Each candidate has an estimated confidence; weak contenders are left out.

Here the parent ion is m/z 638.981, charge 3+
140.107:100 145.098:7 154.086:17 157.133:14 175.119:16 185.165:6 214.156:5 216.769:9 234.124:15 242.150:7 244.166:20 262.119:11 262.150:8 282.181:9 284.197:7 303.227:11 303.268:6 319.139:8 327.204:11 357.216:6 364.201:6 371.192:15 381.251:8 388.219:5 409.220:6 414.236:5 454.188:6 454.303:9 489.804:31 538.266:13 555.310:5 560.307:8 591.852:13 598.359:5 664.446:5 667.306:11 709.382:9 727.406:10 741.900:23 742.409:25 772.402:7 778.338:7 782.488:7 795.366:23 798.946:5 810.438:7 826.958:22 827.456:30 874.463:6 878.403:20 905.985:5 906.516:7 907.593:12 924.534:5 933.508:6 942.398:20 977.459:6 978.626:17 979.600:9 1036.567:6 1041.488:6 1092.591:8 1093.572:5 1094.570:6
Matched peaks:
175.12: y1 +R
262.15: y2 +S
409.22: y3 +F
538.27: y4 +E
667.31: y5 +E
795.37: y6 +Q
942.40: y7 +M(ox)
357.22: b3 +TAK(prop)
414.24: b4 +G
727.41: b6 +EK(prop)
364.20: b6^2
874.46: b7 +F
778.34: y6-17
878.40: y7-64
709.38: b6-18
145.10: a2
371.19: int(K(prop)GE)
555.31: int(K(prop)GEK(prop))
560.31: int(EK(prop)FV)
Likeliest peptide: TAK(prop)GEK(prop)FVM(ox)QEEFSR (prob. 85%)
PTMs: propionylation on K3, propionylation on K6 and oxidation on M9
Chemical formula: C84H131N21O28S
Calculated mass: 1913.9193 Da
Bond coverage: 11 of 14
Source protein: Protein disulfide-isomerase A3 (PDIA3, P30101)
Protein positions: 330-344
Protein's organism: Homo sapiens
Stretches of unproven order: T1-K3, E5-K6

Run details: This sample is of Homo sapiens origin. Recorded for this sample: run type: blank. Protease: trypsin. Instrument used: Q Exactive HF. Fragmentation used: HCD.